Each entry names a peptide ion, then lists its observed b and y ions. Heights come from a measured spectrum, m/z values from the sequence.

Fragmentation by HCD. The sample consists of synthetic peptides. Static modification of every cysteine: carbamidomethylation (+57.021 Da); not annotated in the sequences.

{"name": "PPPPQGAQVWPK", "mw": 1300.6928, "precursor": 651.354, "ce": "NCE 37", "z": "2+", "MZ": [147.113, 195.113, 244.166, 430.245, 505.775, 517.277, 529.313, 554.301, 574.298, 602.827, 645.336, 657.372, 773.394, 785.430, 872.462, 913.489, 1010.542, 1058.542, 1107.595, 1204.647], "i": [25, 16, 100, 13, 21, 4, 1, 48, 6, 12, 10, 1, 27, 10, 28, 6, 20, 7, 27, 2], "label": ["y1", "b2", "y2", "y3", "y9(2+)", "b5", "y4", "y10(2+)", "b6", "y11(2+)", "b7", "y5", "b8", "y7", "b9", "y8", "y9", "b10", "y10", "y11"]}

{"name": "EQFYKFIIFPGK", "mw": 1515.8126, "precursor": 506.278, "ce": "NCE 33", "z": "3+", "MZ": [147.113, 151.097, 204.134, 224.631, 258.108, 301.187, 405.177, 448.255, 475.297, 556.829, 561.340, 630.363, 674.424, 821.492, 843.404, 949.587], "i": [8, 1, 14, 2, 5, 100, 2, 35, 5, 2, 17, 4, 7, 8, 2, 3], "label": ["y1", "y3(2+)", "y2", "y4(2+)", "b2", "y3", "b3", "y4", "y8(2+)", "y9(2+)", "y5", "y10(2+)", "y6", "y7", "b6", "y8"]}

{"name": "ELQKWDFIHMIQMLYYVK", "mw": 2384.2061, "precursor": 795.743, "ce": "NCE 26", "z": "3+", "MZ": [147.113, 243.134, 246.181, 371.193, 409.245, 499.287, 572.308, 599.306, 663.341, 664.826, 685.392, 719.883, 721.368, 785.398, 793.417, 800.394, 816.432, 850.931, 907.460, 943.970, 944.491, 947.462, 988.992, 1008.018, 1057.575, 1060.546, 1070.523, 1072.047, 1120.058, 1188.616, 1325.674], "i": [52, 6, 28, 14, 27, 4, 20, 78, 62, 49, 17, 5, 34, 27, 24, 21, 23, 43, 35, 49, 100, 14, 29, 58, 58, 24, 31, 22, 12, 49, 10], "label": ["y1", "b2", "y2", "b3", "y3", "b4", "y4", "b9(2+)", "y10(2+)", "b10(2+)", "y5", "y11(2+)", "b11(2+)", "b12(2+)", "y12(2+)", "b6", "y6", "y13(2+)", "b14(2+)", "y14(2+)", "y7", "b7", "b15(2+)", "y15(2+)", "y8", "b8", "b16(2+)", "y16(2+)", "b17(2+)", "y9", "y10"]}